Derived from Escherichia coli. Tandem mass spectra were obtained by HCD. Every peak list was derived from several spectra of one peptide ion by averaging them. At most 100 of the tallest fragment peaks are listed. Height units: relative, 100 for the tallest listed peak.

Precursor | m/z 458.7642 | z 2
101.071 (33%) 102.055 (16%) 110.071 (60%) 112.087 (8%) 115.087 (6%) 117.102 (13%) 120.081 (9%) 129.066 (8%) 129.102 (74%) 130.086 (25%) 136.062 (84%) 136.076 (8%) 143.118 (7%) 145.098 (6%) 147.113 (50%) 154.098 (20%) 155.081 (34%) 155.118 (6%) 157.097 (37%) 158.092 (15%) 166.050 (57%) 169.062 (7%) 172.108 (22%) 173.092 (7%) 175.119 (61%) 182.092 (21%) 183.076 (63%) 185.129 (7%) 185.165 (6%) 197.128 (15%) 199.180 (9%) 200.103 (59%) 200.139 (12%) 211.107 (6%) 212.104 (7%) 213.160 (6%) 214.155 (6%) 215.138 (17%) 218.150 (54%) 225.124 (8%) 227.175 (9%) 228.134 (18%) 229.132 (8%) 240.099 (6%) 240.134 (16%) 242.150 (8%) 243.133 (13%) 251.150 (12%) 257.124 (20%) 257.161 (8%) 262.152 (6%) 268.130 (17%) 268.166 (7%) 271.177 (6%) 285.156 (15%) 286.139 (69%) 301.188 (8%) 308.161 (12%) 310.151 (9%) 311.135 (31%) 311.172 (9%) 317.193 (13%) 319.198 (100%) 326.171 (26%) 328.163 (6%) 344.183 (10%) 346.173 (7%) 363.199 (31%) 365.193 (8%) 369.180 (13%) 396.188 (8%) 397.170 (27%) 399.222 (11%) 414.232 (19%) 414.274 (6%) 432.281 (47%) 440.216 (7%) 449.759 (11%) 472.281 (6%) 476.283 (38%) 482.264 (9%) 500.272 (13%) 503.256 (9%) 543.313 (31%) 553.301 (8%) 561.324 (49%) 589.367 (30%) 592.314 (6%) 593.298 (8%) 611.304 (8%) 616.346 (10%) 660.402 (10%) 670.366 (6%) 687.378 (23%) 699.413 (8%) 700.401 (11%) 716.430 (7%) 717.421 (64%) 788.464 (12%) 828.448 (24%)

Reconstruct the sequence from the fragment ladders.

The 2+ precursor ion, m/z 458.7642, has neutral mass 915.514 Da.

Stepping through the y ions from the C-terminus, beginning from water plus a proton (19.018):
y1 175.119: +156.101 = R
y2 262.152: +87.033 = S
y3 363.199: +101.047 = T
y4 476.283: +113.084 = L/I
y5 589.367: +113.084 = L/I
y6 717.421: +128.054 = Q
y7 788.464: +71.043 = A
From the final y ion to the full peptide (MH+): 128.06 = Q

Starting from a proton (1.007), the b series reads from the N-terminus:
b2 200.103: +199.096 = a gap that may be A + Q (this step gives no order)
b3 328.163: +128.060 = Q

The assignment is QAQLITSR, and calculation gives its mass as 915.514 Da. The mass differences alone cannot distinguish L from I.

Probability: 0.99
Annotated peaks: 717.421 y6; 183.076 b2-NH3; 175.119 y1; 200.103 b2; 476.283 y4; 101.071 a1; 363.199 y3; 311.135 b3-NH3; 589.367 y5; 172.108 a2; 182.092 b2-H2O; 158.092 y1-NH3; 788.464 y7; 449.759 precursor-H2O²⁺; 700.401 y6-NH3; 310.151 b3-H2O; 112.087 imm(R-NH3); 699.413 y6-H2O; 346.173 y3-NH3; 262.152 y2; 328.163 b3